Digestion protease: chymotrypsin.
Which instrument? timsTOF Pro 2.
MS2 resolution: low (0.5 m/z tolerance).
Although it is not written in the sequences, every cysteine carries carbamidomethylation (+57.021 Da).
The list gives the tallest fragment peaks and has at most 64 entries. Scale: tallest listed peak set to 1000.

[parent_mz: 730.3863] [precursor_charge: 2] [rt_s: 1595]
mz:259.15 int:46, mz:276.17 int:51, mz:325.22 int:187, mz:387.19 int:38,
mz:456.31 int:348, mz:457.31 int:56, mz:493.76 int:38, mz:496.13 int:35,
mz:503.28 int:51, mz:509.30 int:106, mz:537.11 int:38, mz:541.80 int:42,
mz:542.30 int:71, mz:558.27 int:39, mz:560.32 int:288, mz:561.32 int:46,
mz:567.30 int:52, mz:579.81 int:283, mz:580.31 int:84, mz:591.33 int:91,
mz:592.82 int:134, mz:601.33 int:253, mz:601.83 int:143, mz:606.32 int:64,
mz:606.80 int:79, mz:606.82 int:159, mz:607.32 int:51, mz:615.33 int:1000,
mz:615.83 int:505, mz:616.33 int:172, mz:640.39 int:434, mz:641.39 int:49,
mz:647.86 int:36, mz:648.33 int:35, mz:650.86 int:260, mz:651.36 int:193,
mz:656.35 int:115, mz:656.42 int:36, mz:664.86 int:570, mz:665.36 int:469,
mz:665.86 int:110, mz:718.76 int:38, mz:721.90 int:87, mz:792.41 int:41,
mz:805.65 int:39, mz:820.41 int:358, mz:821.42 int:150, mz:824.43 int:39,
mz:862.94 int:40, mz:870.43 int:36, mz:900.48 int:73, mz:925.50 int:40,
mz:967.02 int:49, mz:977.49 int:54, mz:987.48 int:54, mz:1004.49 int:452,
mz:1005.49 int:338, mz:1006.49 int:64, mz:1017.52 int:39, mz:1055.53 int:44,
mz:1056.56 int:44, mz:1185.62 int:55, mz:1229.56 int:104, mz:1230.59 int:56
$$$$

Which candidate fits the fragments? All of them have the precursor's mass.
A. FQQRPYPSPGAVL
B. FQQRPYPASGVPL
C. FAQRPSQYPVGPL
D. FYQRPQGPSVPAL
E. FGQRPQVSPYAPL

A fits best. Matches (b and y ions) = 14 for A, 10 for B, 4 for C, 5 for D and 6 for E.

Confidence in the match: 99%
Peak labels: 456.31 is y5; 640.39 is y7 +PS; 1056.56 is y10 +RPY; 592.82 is y11 2+ +Q; 276.17 is b2 +FQ; 560.32 is b4 +QR; 820.41 is b6 +PY; 1004.49 is b8 +PS; 579.81 is b10 2+ +PG; 1229.56 is b11 +A; 615.33 is b11 2+; 664.86 is b12 2+ +V; 259.15 is b2-NH3; 387.19 is b3-NH3; 542.30 is b4-H2O; 987.48 is b8-NH3; 792.41 is a6; 457.31 is y5 M+1; 561.32 is b4 M+1; 641.39 is y7 M+1; 821.42 is b6 M+1; 1005.49 is b8 M+1; 1230.59 is b11 M+1